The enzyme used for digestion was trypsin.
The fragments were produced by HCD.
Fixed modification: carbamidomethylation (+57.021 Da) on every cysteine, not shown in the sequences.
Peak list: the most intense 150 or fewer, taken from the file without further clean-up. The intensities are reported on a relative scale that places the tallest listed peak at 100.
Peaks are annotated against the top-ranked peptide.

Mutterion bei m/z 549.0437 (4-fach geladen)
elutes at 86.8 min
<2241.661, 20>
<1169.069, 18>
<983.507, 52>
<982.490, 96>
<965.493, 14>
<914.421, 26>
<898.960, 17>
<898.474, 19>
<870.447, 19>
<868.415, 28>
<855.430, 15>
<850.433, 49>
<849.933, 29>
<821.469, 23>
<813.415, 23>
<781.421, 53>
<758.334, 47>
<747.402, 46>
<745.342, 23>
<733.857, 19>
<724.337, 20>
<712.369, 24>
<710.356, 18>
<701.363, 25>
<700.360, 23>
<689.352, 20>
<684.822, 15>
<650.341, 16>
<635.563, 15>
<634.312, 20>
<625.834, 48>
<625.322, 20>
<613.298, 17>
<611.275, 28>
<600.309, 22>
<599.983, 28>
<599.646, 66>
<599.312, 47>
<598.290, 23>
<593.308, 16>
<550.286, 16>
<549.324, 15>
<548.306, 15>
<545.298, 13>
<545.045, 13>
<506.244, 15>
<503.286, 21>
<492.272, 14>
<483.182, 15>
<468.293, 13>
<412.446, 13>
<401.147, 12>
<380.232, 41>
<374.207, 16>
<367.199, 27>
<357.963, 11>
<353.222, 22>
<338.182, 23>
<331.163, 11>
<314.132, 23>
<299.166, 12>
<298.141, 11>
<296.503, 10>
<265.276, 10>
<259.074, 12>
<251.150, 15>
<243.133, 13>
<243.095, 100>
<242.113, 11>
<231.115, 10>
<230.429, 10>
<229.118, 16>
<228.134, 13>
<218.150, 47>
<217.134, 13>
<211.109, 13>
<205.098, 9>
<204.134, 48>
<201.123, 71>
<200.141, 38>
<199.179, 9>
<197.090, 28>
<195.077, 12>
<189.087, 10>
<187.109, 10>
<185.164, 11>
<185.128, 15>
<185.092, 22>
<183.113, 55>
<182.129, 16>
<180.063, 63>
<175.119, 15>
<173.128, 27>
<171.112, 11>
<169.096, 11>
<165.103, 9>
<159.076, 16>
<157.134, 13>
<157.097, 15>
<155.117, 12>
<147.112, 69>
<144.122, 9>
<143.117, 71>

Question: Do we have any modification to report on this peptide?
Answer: No.

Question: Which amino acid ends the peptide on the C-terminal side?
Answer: Lysine, i.e. K.

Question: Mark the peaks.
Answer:
201.123,y2-NH3
147.112,y1
599.646,y16+++ isotope
983.507,y9
850.433,y15++ isotope
218.150,y2
599.312,y16+++
380.232,b4-H2O
200.141,a2
849.933,y15++
599.983,y16+++ 2nd isotope
712.369,y6
314.132,PSE internal
598.290,y11-H2O++
813.415,y7
625.322,b12-H2O++
898.474,y16++
483.182,TDEH internal
965.493,y9-H2O
468.293,y4
228.134,b2
211.109,b2-NH3
299.166,y5++

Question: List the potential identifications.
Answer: QVGIPSELRTEGLTDEHIAK
Chance of being right: 99%